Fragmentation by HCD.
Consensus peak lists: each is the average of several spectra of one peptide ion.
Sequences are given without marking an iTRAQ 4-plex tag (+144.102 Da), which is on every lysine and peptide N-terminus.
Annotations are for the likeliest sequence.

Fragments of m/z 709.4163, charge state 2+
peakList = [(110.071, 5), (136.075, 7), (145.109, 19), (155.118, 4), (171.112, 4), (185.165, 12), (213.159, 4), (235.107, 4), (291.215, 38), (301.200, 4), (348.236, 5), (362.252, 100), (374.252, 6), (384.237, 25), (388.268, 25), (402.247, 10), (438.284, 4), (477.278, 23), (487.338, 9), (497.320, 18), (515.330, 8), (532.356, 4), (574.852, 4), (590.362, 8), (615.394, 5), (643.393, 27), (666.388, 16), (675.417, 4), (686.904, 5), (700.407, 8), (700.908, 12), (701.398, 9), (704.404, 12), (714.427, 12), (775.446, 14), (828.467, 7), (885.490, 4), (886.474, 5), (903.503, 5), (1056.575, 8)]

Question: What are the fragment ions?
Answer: {"145.109": "whole tag", "291.215": "y1", "362.252": "y2", "374.252": "a3", "384.237": "b3-H2O", "402.247": "b3", "477.278": "y3", "487.338": "a4", "497.320": "b4-H2O", "515.330": "b4", "590.362": "y4", "615.394": "a5", "643.393": "b5", "700.407": "parent-H2O²⁺", "700.908": "parent-NH3²⁺", "701.398": "parent-NH3²⁺ isotope", "704.404": "y5", "714.427": "b6", "775.446": "y6", "828.467": "b7", "885.490": "y7-H2O", "886.474": "y7-NH3", "903.503": "y7", "1056.575": "b9"}

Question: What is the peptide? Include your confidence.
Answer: IGSLQANIDAK
Confidence in the match: 0.99
Runners-up: none

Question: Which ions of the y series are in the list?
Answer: y1, y2, y3, y4, y5, y6 and y7.

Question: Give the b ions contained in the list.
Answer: b3, b4, b5, b6, b7 and b9.

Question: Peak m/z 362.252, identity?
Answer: m/z 362.252, ion y2, the last 2 residues (AK), charge 1+.